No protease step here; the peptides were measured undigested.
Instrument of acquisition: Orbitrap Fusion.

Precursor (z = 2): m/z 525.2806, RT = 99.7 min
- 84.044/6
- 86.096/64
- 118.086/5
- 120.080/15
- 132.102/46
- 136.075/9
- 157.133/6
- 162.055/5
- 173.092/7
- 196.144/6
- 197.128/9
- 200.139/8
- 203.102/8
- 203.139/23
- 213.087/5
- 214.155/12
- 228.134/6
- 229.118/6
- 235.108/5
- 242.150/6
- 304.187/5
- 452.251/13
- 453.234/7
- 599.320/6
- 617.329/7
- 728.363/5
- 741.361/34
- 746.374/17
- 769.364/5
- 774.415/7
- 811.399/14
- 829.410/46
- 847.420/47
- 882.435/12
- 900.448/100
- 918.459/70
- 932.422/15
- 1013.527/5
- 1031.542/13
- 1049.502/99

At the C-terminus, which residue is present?
L/I = leucine or isoleucine.

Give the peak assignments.
84.044 (immonium E-H2O), 86.096 (immonium L/I), 120.080 (immonium F), 132.102 (y1), 173.092 (TA internal), 203.139 (y2), 214.155 (a2), 229.118 (LD internal), 242.150 (b2), 304.187 (y3), 452.251 (b4-H2O), 453.234 (b4-NH3), 599.320 (b5-H2O), 617.329 (b5), 728.363 (b6-H2O), 746.374 (b6), 829.410 (b7-H2O), 847.420 (b7), 900.448 (b8-H2O), 918.459 (b8)

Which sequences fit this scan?
1. QILDFETAL (confidence 0.99)